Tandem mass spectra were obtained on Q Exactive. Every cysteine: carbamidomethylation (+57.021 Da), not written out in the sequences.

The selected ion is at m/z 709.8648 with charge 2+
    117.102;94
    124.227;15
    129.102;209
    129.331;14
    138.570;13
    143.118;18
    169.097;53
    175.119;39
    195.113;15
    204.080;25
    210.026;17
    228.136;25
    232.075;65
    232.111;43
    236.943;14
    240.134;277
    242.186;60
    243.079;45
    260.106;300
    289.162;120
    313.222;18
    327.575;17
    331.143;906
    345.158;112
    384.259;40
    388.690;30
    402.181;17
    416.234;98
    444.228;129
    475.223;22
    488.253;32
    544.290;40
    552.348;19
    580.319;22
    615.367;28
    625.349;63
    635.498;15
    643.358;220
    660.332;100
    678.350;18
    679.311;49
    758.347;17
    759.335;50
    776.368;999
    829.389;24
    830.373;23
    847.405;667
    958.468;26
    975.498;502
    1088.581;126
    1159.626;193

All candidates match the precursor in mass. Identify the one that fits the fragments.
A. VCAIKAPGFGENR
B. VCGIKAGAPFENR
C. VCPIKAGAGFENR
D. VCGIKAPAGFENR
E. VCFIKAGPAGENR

Select A (VCAIKAPGFGENR). b and y ions matched in the spectrum: 17 for A, 6 for B, 6 for C, 6 for D and 7 for E.

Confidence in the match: 99%
Ion assignments:
  175.119 y(1)
  289.162 y(2)
  475.223 y(4)
  679.311 y(6)
  776.368 y(7)
  388.690 y(7)^2+
  847.405 y(8)
  975.498 y(9)
  488.253 y(9)^2+
  1088.581 y(10)
  1159.626 y(11)
  580.319 y(11)^2+
  660.332 y(12)^2+
  260.106 b(2)
  331.143 b(3)
  444.228 b(4)
  643.358 b(6)
  759.335 y(7)-NH3
  829.389 y(8)-H2O
  830.373 y(8)-NH3
  958.468 y(9)-NH3
  625.349 b(6)-H2O
  232.111 a(2)
  416.234 a(4)
  615.367 a(6)
  169.097 internal-AP
  204.080 internal-CA-CO
  232.075 internal-CA
  242.186 internal-IK
  313.222 internal-AIK
  345.158 internal-CAI
  384.259 internal-AIKA